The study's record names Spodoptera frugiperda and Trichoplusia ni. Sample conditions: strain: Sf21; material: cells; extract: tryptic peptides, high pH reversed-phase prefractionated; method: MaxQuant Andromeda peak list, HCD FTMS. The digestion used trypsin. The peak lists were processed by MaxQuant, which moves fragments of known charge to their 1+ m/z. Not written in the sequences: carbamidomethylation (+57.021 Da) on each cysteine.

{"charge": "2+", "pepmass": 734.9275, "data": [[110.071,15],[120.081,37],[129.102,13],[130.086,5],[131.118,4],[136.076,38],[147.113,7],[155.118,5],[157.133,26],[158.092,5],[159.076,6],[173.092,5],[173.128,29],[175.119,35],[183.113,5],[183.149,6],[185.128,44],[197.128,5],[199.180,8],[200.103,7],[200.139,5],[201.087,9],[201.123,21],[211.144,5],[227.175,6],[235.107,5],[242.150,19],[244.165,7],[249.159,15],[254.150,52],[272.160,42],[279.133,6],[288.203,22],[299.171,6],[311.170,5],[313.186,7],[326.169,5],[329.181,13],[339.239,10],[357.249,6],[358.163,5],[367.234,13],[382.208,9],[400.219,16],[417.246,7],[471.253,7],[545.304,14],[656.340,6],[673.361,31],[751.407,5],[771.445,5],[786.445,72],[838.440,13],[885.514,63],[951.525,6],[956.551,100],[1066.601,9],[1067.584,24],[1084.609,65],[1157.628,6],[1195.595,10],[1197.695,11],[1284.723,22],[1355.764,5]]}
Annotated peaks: 175.119 -> y1 +R | 288.203 -> y2 +L | 417.246 -> y3 +E | 545.304 -> y4 +Q | 673.361 -> y5 +Q | 786.445 -> y6 +I | 885.514 -> y7 +V | 956.551 -> y8 +A | 1084.609 -> y9 +Q | 1197.695 -> y10 +L | 1284.723 -> y11 +S | 1355.764 -> y12 +A | 185.128 -> b2 +IA | 272.160 -> b3 +S | 158.092 -> y1-NH3 | 400.219 -> y3-NH3 | 656.340 -> y5-NH3 | 1066.601 -> y9-H2O | 1067.584 -> y9-NH3 | 254.150 -> b3-H2O | 367.234 -> b4-H2O | 157.133 -> a2 | 244.165 -> a3 | 159.076 -> int(AS) | 173.128 -> int(SL-CO) | 183.113 -> int(SL-H2O) | 200.103 -> int(QA) | 201.123 -> int(SL) | 242.150 -> int(LQ) | 299.171 -> int(QAV) | 311.170 -> int(SLQ-H2O) | 313.186 -> int(LQA) | 329.181 -> int(SLQ)
Top candidate: IASLQAVIQQELR
Probability correct: 0.99
Calculated mass: 1467.8409 Da
Share of listed intensity explained: 74%
Backbone bonds with an ion: 12 of 12
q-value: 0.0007
Neutral mass: 1467.840 Da
Order not fixed by the main ion series: none